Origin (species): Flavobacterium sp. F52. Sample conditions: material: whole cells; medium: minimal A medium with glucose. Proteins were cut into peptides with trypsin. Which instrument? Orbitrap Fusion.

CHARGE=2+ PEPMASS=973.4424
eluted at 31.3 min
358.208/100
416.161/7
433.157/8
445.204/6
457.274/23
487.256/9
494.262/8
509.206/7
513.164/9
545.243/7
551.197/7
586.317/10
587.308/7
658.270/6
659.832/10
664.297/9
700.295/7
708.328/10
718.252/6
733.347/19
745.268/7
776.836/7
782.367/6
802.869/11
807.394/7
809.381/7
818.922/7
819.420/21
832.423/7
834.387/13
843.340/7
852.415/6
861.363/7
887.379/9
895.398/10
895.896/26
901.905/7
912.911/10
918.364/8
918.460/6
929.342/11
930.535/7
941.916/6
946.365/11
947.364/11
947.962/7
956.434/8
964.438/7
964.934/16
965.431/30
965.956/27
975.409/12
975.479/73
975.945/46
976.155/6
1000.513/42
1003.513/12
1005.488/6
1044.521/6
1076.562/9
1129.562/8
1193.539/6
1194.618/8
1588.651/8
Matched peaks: y3 = 358.208, y4 = 457.274, y5 = 586.317, y6 = 733.347, y7 = 832.423, y9 = 1000.513, y10 = 1129.562, y15(2+) = 895.398, b8 = 946.365, b14 = 1588.651, b8-17 = 929.342, precursor-18(2+) = 964.438, precursor-17(2+) = 964.934, b8+i = 947.364, precursor-17(2+)+i = 965.431
Best hit: GVWNDMNEPAVM(ox)EVPNK
Assignment confidence: 99%
Modified residues: oxidation on M12
Formula: C83H128N22O28S2
Calculated monoisotopic mass: 1944.8710 Da
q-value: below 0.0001
Residues whose order the peaks leave open: G1-V2, W3-N7, P9-A10, P15-K17